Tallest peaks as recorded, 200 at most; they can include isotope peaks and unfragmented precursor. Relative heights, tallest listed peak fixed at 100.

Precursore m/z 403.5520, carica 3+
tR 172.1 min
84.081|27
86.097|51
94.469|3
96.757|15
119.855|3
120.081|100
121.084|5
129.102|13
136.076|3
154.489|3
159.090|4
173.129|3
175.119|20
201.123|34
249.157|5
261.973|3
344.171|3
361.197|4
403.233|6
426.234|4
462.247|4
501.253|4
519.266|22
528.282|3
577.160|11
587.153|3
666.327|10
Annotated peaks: 120.081 imm. F, 86.097 imm. L/I, 84.081 imm. K-NH3, 519.266 y4+, 175.119 y1+, 666.327 y5+, 121.084 imm. F iso1, 462.247 y3+, 159.090 imm. W, 361.197 y2+, 426.234 b4-H2O+, 501.253 y4-H2O+, 344.171 y2-NH3+
Candidate sequences:
  KLDSVFGTWR (very strong)
Intensity explained: 70%
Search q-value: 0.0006
Protein: Large ribosomal subunit protein uL4 C-terminal domain-containing protein (TRIADDRAFT_63312, B3RZ62)
Position in protein: 236-245
Measured neutral mass: 1207.634 Da

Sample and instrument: The sample was taken from Trichoplax sp. H2. Experimental condition: material: whole animals. Enzyme: trypsin. These are HCD spectra acquired on Q Exactive.